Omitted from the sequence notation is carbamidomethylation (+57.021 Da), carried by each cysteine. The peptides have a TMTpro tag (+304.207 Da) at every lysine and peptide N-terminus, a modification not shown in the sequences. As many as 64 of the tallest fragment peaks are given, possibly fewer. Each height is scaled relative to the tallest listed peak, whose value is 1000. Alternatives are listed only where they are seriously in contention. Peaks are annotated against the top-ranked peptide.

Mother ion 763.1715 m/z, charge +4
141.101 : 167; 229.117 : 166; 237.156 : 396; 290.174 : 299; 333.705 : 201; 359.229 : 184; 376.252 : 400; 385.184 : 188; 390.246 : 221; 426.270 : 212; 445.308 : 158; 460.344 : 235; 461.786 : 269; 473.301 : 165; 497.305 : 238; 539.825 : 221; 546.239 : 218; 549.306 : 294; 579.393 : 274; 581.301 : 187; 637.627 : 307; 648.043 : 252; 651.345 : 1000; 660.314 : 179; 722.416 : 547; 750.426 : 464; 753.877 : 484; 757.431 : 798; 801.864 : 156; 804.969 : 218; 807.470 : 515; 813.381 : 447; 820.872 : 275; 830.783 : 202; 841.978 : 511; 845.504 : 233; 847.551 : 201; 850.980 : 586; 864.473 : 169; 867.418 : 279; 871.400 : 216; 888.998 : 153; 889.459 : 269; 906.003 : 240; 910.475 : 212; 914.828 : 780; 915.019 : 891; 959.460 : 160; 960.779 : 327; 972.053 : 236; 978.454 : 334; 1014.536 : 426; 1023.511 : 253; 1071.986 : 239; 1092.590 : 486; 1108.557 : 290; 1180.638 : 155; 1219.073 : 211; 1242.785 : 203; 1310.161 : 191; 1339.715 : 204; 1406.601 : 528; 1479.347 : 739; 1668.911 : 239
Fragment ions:
- y5+, 651.345
- y7+, 867.418
- y9+, 1108.557
- b1+, 376.252
- b2+, 473.301
- b12++, 722.416
- b14++, 807.470
- b15++, 850.980
- b16++, 915.019
- y8-NH3+, 978.454
- b15-H2O++, 841.978
- b16-H2O++, 906.003
- a2+, 445.308
Putative peptide: APPPLAAALAHEAVSQLLQTDLSEFR
Estimated confidence: 0.90
PTMs: only the fixed ones; Formula: C131[13C]7H222N34[15N]2O41; Matched intensity: 29%; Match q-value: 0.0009; Protein match: Protein phosphatase 1F (PPM1F, P49593); Taxon: Homo sapiens; Observed mass: 3048.657 Da

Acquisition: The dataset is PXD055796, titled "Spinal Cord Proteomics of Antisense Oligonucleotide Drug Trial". The sample is from Homo sapiens. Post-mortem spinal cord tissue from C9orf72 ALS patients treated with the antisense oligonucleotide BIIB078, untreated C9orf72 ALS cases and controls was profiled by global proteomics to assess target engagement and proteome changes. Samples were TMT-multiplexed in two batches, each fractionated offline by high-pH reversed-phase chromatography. Sample details: run type: fraction series; material: spinal cord tissue; extract: high-pH reversed-phase peptide fraction; fraction: 25. Protease used: trypsin. MS/MS on Orbitrap Astral, fragmentation by HCD.